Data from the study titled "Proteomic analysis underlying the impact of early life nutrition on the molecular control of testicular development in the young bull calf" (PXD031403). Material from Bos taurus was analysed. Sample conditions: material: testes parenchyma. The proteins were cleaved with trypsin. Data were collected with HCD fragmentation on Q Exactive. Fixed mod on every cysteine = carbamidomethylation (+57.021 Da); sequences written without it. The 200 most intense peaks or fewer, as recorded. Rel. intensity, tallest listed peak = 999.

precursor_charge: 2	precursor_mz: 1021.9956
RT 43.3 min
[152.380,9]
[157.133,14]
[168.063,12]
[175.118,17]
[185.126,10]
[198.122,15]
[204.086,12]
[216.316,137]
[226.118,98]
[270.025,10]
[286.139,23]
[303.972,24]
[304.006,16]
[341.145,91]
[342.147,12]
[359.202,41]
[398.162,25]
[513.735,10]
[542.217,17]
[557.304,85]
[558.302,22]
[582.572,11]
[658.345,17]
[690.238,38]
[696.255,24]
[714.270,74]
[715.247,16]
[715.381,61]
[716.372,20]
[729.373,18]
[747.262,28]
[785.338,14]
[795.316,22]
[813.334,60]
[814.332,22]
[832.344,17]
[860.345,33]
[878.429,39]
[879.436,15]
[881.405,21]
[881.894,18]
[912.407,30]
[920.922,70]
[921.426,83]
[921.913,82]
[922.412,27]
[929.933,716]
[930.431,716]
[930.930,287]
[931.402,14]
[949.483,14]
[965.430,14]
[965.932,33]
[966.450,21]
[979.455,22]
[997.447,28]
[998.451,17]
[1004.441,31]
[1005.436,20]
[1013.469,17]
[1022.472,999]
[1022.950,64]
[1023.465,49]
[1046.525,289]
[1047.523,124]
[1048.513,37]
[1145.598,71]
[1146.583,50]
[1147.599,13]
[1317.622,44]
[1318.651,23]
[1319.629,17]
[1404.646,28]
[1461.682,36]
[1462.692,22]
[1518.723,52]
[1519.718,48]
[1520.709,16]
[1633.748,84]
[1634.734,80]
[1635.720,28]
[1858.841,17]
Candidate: LAPQN[+0.9840]GGSGDVPAYGTPTPSR (0.98)
Mods: deamidation on N5 | Elemental formula: C87H135N25O32 | Calculated mass: 2041.9705 Da | Error: +3.0 ppm | Matched intensity: 60% | Organism: Bos taurus
Fragment matches:
ion	m/z
a2	157.13
y1	175.12
b2	185.13
internal-PQ-CO	198.12
internal-PQ	226.12
internal-TPS	286.14
internal-PQN[+0.9840]	341.15
internal-PQN[+0.9840] iso1	342.15
y3	359.20
internal-PQN[+0.9840]GGS	542.22
y5	557.30
y5 iso1	558.30
y6	658.35
y7	715.38
y8	878.43
y8 iso1	879.44
y18++	881.41
y19-H2O++	920.92
y19-H2O++ iso1	921.43
y19++	929.93
y19++ iso1	930.43
y19++ iso2	930.93
y9	949.48
y20++	965.43
b11-H2O	979.46
b11	997.45
b11 iso1	998.45
prec-NH3++	1013.47
y10	1046.53
y10 iso1	1047.52
y11	1145.60
y13	1317.62
y14	1404.65
y15	1461.68
y15 iso1	1462.69
y16	1518.72
y16 iso1	1519.72
y16 iso2	1520.71
y17	1633.75
y19	1858.84